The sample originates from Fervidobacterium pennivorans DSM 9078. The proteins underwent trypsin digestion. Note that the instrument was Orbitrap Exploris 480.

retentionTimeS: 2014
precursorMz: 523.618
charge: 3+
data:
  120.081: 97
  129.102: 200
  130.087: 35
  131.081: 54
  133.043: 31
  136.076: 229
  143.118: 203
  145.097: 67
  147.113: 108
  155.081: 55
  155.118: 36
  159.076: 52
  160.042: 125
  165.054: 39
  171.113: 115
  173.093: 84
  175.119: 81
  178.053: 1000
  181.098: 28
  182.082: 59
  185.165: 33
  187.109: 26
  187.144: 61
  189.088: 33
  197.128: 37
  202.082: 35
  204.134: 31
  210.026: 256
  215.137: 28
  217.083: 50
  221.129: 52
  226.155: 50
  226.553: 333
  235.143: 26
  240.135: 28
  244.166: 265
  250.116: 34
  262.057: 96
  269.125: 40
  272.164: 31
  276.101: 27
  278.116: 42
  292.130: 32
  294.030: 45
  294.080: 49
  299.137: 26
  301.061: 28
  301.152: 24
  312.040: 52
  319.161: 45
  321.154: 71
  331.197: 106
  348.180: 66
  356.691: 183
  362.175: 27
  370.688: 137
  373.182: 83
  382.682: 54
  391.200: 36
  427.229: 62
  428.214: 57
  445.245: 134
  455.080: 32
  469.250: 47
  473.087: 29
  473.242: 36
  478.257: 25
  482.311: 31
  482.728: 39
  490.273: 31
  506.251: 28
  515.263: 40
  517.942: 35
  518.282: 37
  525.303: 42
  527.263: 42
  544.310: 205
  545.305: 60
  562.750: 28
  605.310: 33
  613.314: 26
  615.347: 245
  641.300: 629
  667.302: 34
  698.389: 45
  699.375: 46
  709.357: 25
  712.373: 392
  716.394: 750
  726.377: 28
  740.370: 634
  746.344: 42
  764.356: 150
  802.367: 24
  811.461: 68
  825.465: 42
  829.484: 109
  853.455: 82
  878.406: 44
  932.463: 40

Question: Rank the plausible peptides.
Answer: SERPGNVLTAVNSPK
Reliability: 0.99

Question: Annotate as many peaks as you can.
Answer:
| m/z | ion |
|---|---|
| 129.102 | y1-H2O |
| 130.087 | y1-NH3 |
| 143.118 | internal AV-CO |
| 145.097 | internal TA-CO |
| 147.113 | y1 |
| 155.081 | internal PG |
| 171.113 | internal AV |
| 173.093 | internal TA |
| 187.144 | internal LT-CO |
| 189.088 | a2 |
| 197.128 | internal LT-H2O |
| 202.082 | internal NS |
| 215.137 | internal LT |
| 217.083 | b2 |
| 226.155 | y2-H2O |
| 244.166 | y2 |
| 269.125 | internal PGN |
| 299.137 | internal NSP |
| 301.152 | internal VNS |
| 321.154 | b6 2+ |
| 331.197 | y3 |
| 362.175 | b7-NH3 2+ |
| 370.688 | b7 2+ |
| 373.182 | b3 |
| 427.229 | b8 2+ |
| 428.214 | y4-NH3 |
| 445.245 | y4 |
| 517.942 | precursor-NH3 3+ |
| 527.263 | b5 |
| 544.310 | y5 |
| 615.347 | y6 |
| 641.300 | b6 |
| 698.389 | y7-H2O |
| 699.375 | y7-NH3 |
| 712.373 | a7 |
| 716.394 | y7 |
| 740.370 | b7 |
| 811.461 | y8-H2O |
| 829.484 | y8 |
| 853.455 | b8 |

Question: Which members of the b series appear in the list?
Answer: b2, b3, b5, b6, b7 and b8.

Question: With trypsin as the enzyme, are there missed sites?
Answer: Count: 0.

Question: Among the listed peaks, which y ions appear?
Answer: y1, y2, y3, y4, y5, y6, y7 and y8.

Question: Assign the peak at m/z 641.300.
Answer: Peak at m/z 641.300, assigned b6: the first 6 residues (SERPGN), charge 1+.